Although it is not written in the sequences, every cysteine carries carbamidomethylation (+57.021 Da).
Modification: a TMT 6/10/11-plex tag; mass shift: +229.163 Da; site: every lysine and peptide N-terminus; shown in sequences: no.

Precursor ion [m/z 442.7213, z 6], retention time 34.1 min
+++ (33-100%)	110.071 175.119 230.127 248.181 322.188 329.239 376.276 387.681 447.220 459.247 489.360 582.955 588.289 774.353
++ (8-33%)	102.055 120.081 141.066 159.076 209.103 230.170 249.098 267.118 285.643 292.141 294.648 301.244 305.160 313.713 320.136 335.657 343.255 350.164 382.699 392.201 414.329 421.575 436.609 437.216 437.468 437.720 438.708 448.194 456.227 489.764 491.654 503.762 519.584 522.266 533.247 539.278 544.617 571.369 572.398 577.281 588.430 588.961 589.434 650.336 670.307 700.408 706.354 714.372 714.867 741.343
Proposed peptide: EAHQSEIAHRFNDLGEEHFR
Confidence: 0.90
Modifications: only the fixed ones
Molecular formula: C112[13C]4H172N35[15N]O36
Error: +0.1 ppm
Intensity explained: 48%
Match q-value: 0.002
Taxon: Felis catus
Order not fixed by the main ion series: E1-E6, I7-A8, H9-D13, G15-E16
Marked peaks:
imm E	102.055
imm H	110.071
imm F	120.081
y1	175.119
AH internal	209.103
y3 2+	230.127
intact tag	230.170
y4-H2O 2+	285.643
y4 2+	294.648
y2-NH3	305.160
y2	322.188
y5-H2O 2+	350.164
b5-H2O 2+	382.699
y6 2+	387.681
b6-H2O 2+	447.220
b6 2+	456.227
y3	459.247
b7-H2O 2+	503.762
y12 3+	519.584
RFND internal	533.247
b8-H2O 2+	539.278
y4	588.289
b13 3+	588.961
y6	774.353

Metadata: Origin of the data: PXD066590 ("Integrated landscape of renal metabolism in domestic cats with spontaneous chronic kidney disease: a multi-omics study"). organism=Felis catus. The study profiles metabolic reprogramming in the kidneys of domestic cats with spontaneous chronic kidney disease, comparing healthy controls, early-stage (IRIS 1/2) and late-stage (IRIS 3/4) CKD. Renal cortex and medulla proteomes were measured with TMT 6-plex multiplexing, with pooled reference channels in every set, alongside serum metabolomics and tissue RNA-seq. The sample: material: kidney medulla. Cleavage enzyme: trypsin. The data come from Orbitrap Fusion Lumos.